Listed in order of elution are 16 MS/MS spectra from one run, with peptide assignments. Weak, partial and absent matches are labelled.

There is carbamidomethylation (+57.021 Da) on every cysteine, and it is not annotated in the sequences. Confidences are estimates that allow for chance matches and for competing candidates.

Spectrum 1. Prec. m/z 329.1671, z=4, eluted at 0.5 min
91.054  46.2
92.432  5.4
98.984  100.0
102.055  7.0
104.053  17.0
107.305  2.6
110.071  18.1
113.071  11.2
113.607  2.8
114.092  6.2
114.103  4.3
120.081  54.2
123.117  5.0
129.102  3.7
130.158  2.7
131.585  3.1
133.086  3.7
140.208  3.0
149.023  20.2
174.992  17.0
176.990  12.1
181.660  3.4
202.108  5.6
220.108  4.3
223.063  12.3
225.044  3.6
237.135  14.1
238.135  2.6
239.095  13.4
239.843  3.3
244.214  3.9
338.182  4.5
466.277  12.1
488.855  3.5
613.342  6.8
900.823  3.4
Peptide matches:
1. VHFEGMFYRK (leaning, 80%)
Marked peaks: 102.06 [imm(E)]; 104.05 [imm(M)]; 110.07 [imm(H)]; 120.08 [imm(F)]; 129.10 [y1-H2O]; 237.14 [b2]; 238.14 [b2 isotope]; 466.28 [y3]; 613.34 [y4]

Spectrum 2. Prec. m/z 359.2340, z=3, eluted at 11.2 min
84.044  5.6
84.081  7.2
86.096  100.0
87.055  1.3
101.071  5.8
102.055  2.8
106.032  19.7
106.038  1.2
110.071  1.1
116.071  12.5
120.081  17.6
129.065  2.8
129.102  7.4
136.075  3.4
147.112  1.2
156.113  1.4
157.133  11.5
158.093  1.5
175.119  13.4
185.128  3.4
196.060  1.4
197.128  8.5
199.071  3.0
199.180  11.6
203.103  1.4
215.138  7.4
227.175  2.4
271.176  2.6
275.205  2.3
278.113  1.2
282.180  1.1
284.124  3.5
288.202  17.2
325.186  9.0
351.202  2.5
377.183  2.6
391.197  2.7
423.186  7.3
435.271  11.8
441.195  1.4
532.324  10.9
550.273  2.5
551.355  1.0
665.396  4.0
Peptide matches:
1. ILAINYLKK (leaning, 70%)
Marked peaks: 84.08 [imm(K-NH3)]; 86.10 [imm(L/I)]; 87.06 [imm(N)]; 129.10 [y1-H2O]; 136.08 [imm(Y)]; 147.11 [y1]; 199.18 [a2]; 227.18 [b2]; 275.21 [y2]; 391.20 [internal-INY]; 551.36 [y4]; 665.40 [y5]

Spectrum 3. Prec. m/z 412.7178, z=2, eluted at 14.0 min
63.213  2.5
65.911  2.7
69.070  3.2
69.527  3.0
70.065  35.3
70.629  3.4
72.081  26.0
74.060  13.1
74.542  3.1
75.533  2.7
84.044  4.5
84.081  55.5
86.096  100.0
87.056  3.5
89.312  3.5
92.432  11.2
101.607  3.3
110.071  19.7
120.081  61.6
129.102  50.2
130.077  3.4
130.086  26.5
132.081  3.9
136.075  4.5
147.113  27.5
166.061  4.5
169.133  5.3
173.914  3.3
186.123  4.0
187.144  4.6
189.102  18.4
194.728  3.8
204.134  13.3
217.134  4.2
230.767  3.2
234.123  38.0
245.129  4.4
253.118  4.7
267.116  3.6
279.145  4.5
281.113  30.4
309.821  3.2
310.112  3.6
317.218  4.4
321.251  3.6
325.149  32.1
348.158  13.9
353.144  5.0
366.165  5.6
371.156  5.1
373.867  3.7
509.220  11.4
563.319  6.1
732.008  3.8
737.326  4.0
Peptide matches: not identified

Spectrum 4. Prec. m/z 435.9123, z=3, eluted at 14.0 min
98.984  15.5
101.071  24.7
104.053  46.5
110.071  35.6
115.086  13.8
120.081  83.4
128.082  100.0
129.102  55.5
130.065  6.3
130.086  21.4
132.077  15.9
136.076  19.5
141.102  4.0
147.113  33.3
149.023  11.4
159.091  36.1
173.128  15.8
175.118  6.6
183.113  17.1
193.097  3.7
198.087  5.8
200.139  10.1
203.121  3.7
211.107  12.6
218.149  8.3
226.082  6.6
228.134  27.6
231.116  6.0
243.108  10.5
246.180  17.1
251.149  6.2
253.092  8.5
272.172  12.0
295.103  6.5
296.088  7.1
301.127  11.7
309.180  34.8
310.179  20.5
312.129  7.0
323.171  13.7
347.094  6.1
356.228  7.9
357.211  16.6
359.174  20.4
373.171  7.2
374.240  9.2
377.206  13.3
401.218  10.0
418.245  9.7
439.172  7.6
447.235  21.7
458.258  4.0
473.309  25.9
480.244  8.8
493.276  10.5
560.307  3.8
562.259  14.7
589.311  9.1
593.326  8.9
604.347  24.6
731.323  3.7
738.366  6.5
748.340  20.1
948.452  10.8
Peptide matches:
1. LKDTPFMVQVK (confident, 98%)
Marked peaks: 101.07 [imm(Q)]; 104.05 [imm(M)]; 120.08 [imm(F)]; 129.10 [y1-H2O]; 130.09 [y1-NH3]; 147.11 [y1]; 246.18 [y2]; 356.23 [y3-H2O]; 357.21 [b3]; 359.17 [internal-MVQ]; 374.24 [y3]; 458.26 [b4]; 473.31 [y4]; 604.35 [y5]
Probably co-isolated: LNQSLWDHYK (3+), giving 228.13 [b2]; 447.24 [y3]; 562.26 [y4]; 748.34 [y5]; 948.45 [y7]

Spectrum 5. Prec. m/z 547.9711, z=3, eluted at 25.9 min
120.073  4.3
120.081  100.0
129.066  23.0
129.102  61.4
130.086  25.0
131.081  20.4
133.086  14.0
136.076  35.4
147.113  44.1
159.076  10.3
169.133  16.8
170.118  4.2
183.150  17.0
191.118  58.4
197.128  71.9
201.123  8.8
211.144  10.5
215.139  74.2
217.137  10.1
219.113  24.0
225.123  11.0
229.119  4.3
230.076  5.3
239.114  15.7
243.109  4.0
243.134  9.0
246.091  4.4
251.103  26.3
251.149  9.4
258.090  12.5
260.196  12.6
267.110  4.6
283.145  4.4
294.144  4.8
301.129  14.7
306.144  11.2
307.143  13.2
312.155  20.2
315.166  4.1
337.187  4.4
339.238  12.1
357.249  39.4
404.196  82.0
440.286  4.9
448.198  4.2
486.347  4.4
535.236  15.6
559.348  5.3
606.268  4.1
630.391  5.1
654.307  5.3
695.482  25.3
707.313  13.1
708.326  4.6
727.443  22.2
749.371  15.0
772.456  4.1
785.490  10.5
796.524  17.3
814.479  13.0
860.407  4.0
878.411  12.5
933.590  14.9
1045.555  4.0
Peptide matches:
1. MNQVELLSPAGNLKK (fairly confident, 90%)
Marked peaks: 129.10 [y1-H2O]; 130.09 [y1-NH3]; 147.11 [y1]; 246.09 [b2]; 559.35 [y5]; 630.39 [y6]; 727.44 [y7]; 814.48 [y8]

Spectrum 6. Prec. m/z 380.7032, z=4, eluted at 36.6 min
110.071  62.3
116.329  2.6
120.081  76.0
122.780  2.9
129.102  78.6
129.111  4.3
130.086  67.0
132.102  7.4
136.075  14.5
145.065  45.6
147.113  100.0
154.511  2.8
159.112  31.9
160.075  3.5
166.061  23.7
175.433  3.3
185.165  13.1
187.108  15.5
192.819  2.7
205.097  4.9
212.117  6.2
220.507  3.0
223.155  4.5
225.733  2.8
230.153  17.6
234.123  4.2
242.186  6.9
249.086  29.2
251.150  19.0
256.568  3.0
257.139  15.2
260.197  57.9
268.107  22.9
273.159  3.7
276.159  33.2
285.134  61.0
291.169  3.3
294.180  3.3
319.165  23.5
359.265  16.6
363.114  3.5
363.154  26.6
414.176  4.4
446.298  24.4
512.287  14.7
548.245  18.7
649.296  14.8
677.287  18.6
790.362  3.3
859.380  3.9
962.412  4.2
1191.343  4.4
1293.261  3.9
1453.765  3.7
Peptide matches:
1. FHEFRDEISVLK (fairly confident, 95%)
Marked peaks: 110.07 [imm(H)]; 120.08 [imm(F)]; 129.10 [y1-H2O]; 130.09 [y1-NH3]; 147.11 [y1]; 159.11 [internal-SV-CO]; 187.11 [internal-SV]; 242.19 [y2-H2O]; 257.14 [a2]; 260.20 [y2]; 285.13 [b2]; 359.27 [y3]; 414.18 [b3]; 446.30 [y4]; 548.25 [internal-EFRD]

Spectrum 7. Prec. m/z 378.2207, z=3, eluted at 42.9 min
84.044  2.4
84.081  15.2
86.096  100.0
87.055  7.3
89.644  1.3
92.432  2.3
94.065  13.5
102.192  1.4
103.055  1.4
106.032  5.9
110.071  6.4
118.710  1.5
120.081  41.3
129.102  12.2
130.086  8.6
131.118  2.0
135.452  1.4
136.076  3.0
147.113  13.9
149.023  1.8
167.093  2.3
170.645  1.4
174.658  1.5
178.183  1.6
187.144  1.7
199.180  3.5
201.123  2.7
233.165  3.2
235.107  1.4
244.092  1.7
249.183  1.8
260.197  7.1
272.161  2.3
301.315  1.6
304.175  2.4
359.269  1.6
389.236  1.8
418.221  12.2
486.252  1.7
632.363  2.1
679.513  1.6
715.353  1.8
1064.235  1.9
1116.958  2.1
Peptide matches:
1. RFNLNEVLK (leaning, 75%)
Marked peaks: 84.04 [imm(E-H2O)]; 84.08 [imm(K-NH3)]; 86.10 [imm(L/I)]; 87.06 [imm(N)]; 120.08 [imm(F)]; 129.10 [y1-H2O]; 130.09 [y1-NH3]; 147.11 [y1]; 244.09 [internal-NE]; 260.20 [y2]; 304.18 [b2]; 359.27 [y3]; 418.22 [b3]

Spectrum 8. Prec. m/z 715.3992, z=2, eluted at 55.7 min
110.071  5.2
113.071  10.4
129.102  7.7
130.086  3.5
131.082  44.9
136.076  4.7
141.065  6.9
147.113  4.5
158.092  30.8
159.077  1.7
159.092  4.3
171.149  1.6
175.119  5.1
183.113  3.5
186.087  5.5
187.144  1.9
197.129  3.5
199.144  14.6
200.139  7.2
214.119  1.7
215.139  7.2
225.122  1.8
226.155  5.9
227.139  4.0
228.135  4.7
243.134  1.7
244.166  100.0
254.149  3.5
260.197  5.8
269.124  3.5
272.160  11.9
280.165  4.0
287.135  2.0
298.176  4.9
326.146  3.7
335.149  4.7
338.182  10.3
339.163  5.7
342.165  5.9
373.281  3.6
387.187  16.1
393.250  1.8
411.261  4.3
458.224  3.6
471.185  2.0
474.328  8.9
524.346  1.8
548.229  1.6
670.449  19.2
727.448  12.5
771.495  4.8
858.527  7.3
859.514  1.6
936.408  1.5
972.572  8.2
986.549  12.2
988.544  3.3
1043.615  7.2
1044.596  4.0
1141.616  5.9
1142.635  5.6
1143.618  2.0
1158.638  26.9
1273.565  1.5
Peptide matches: unknown

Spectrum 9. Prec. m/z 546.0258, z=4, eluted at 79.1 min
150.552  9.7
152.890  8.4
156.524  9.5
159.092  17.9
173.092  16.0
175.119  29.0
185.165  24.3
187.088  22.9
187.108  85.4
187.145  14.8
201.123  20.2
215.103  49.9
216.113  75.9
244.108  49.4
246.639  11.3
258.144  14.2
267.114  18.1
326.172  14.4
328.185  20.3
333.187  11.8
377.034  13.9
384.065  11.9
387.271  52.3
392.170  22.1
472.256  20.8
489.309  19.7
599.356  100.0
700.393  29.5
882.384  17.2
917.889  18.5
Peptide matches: unassigned

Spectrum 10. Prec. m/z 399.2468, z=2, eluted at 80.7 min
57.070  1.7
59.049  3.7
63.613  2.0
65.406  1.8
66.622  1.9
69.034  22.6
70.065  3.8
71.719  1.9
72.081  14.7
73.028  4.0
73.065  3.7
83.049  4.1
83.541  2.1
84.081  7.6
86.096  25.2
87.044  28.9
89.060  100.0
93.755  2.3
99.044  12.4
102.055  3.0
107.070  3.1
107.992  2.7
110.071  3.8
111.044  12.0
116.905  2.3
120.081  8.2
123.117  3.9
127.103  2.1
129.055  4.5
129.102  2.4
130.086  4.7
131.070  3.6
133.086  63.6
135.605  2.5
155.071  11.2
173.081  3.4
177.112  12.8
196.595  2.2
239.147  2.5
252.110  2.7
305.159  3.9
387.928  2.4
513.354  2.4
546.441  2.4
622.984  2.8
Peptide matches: unknown

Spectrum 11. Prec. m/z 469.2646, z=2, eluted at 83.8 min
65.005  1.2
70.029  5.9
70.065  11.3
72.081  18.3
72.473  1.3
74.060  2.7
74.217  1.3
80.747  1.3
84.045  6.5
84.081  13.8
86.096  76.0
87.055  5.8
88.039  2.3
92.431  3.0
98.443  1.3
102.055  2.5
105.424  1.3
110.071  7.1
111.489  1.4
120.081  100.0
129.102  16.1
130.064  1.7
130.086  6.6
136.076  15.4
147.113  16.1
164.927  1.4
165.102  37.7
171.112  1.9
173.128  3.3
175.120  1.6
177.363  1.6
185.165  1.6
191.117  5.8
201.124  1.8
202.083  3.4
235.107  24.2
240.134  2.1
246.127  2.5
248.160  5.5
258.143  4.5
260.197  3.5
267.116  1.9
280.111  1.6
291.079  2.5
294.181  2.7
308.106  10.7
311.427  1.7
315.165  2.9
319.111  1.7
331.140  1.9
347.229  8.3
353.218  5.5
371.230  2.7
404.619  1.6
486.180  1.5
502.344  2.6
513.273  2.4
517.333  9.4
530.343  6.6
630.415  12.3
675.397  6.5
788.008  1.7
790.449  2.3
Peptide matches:
1. FCIGLSIK (fairly confident, 85%)
Marked peaks: 84.08 [imm(K-NH3)]; 86.10 [imm(L/I)]; 120.08 [imm(F)]; 129.10 [y1-H2O]; 130.09 [y1-NH3]; 147.11 [y1]; 171.11 [internal-IG]; 173.13 [internal-LS-CO]; 201.12 [internal-LS]; 240.13 [internal-GLS-H2O]; 258.14 [internal-GLS]; 260.20 [y2]; 280.11 [a2]; 308.11 [b2]; 347.23 [y3]; 371.23 [internal-IGLS]; 517.33 [y5]; 630.42 [y6]; 790.45 [y7]

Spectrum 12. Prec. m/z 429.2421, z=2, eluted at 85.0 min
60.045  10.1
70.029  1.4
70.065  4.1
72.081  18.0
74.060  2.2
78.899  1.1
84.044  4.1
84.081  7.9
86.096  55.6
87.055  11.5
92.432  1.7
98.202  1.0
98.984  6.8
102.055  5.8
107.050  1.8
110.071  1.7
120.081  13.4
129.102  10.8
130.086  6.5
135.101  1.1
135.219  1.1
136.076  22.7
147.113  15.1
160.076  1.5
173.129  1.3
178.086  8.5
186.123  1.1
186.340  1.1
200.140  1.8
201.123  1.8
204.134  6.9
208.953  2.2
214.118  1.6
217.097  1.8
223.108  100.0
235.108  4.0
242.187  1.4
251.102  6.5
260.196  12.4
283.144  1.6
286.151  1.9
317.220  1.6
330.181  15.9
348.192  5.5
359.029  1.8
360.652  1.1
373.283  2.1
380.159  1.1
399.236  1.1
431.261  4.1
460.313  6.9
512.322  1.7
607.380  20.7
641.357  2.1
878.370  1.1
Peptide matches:
1. SYFSLLK (fairly confident, 90%)
Marked peaks: 60.05 [a1]; 84.08 [imm(K-NH3)]; 86.10 [imm(L/I)]; 120.08 [imm(F)]; 129.10 [y1-H2O]; 130.09 [y1-NH3]; 136.08 [imm(Y)]; 147.11 [y1]; 173.13 [internal-SL-CO]; 201.12 [internal-SL]; 217.10 [internal-FS-H2O]; 223.11 [a2]; 235.11 [internal-FS]; 242.19 [y2-H2O]; 251.10 [b2]; 260.20 [y2]; 330.18 [internal-FSL-H2O]; 348.19 [internal-FSL]; 373.28 [y3]; 380.16 [b3-H2O]; 460.31 [y4]; 607.38 [y5]
Probably co-isolated: ERILELVNLGK (3+), giving 204.13 [y2]; 286.15 [b2]; 317.22 [y3]; 399.24 [b3]; 431.26 [y4]; 512.32 [b4]; 641.36 [b5]

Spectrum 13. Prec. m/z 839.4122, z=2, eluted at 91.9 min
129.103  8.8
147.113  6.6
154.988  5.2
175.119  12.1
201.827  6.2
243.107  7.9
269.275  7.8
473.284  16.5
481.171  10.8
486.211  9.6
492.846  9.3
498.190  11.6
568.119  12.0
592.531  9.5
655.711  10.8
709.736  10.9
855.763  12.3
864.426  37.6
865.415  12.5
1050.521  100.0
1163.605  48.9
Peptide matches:
1. TGNNQISVFEDLNAR (fairly confident, 90%)
Marked peaks: 175.12 [y1]; 243.11 [internal-NQ]; 473.28 [y4]; 498.19 [b5-NH3]; 864.43 [y7]; 1050.52 [y9]; 1163.61 [y10]

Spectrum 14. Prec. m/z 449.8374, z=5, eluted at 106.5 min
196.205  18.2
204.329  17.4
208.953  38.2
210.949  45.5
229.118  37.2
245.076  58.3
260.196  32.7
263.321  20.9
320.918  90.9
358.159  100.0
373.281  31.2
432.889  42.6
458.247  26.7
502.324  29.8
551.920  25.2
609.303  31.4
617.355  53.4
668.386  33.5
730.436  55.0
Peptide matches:
1. ERVSHGHNEDQILLDELLK (tentative, 50%)
2. ERVSQGHHEDQVLLDELLK (tentative, 40%)
More than one sequence is compatible with the scan.
Marked peaks (first sequence): 260.20 [y2]; 358.16 [internal-LDE]; 373.28 [y3]; 502.32 [y4]; 609.30 [b5]; 617.36 [y5]; 730.44 [y6]

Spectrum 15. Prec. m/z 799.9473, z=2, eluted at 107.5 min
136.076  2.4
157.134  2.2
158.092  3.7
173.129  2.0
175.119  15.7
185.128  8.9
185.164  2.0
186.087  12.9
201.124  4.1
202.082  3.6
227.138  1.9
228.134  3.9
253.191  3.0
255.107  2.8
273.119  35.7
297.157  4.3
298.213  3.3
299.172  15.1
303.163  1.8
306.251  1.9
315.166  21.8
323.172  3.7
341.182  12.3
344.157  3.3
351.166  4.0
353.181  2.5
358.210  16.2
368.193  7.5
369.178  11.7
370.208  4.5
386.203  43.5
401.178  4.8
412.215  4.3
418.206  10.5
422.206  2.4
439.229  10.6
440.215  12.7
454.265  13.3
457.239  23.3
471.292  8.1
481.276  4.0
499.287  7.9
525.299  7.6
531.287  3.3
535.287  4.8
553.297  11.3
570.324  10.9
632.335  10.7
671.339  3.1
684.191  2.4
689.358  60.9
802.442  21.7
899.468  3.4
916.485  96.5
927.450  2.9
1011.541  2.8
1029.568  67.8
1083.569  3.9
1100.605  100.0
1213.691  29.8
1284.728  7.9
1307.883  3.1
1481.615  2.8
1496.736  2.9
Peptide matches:
1. SVQAIKIDANNNAIK (tentative, 55%)
Marked peaks: 297.16 [b3-H2O]; 299.17 [internal-VQA]; 315.17 [b3]; 358.21 [a4]; 368.19 [b4-H2O]; 369.18 [b4-NH3]; 386.20 [b4]; 471.29 [a5]; 481.28 [b5-H2O]; 499.29 [b5]; 1083.57 [y10-NH3]; 1100.61 [y10]; 1213.69 [y11]; 1284.73 [y12]

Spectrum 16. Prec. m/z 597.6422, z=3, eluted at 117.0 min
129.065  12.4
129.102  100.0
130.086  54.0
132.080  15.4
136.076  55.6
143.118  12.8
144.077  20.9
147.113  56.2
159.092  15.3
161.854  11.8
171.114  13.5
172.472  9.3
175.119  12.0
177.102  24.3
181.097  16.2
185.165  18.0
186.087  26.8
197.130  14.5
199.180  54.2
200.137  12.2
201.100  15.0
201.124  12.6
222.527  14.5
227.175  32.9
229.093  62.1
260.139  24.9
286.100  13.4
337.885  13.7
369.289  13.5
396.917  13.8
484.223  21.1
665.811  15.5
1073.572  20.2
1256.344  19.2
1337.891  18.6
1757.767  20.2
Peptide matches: no reliable match

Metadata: Sample details: organism: Helicobacter pylori. The sample was digested using trypsin.